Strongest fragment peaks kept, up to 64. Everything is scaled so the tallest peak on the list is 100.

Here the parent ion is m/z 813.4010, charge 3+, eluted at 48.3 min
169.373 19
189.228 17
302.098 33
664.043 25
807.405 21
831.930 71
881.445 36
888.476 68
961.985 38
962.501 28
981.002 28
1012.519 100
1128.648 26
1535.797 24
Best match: DDALTM(+15.99)IGELDAVLTDGFVDRR
Probability correct: 0.60
Alternatives: none found
Labelled peaks: y18++ (1012.519); y15++ (831.930); y16++ (888.476); y17++ (961.985); b3 (302.098); prec-H2O+++ (807.405)

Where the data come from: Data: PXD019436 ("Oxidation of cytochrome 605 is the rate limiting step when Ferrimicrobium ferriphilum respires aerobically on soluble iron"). This sample is of Ferrimicrobium acidiphilum DSM 19497 origin. Sample conditions: strain: DSM 19497; material: cells. Protease: trypsin. MS instrument: Orbitrap Fusion | fragmentation: HCD.